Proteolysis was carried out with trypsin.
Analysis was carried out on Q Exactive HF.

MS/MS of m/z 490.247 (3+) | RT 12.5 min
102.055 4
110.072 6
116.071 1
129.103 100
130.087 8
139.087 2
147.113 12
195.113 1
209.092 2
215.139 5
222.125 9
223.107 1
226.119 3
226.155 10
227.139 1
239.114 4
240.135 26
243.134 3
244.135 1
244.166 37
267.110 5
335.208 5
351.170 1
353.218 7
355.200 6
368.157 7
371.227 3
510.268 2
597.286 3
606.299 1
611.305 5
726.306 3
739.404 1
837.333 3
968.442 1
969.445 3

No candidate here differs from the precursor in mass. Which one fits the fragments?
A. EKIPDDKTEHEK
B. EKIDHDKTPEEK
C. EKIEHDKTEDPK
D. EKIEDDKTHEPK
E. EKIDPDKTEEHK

Option: D; peptide: EKIEDDKTHEPK.

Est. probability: 99%
Ions assigned:
y1 +K 147.113
y2 +P 244.166
y4 +HE 510.268
y5 +T 611.305
y6 +K 739.404
y8 +DD 969.445
y10++ +IE 606.299
b3 +EKI 371.227
y1-H2O 129.103
y1-NH3 130.087
y2-H2O 226.155
y2-NH3 227.139
y3-H2O 355.200
b2-H2O 240.135
b3-H2O 353.218
b5-H2O 597.286
a1 102.055
int(IE-CO) 215.139
int(TH) 239.114
int(IE) 243.134
int(HE) 267.110
int(THE) 368.157
imm. H 110.072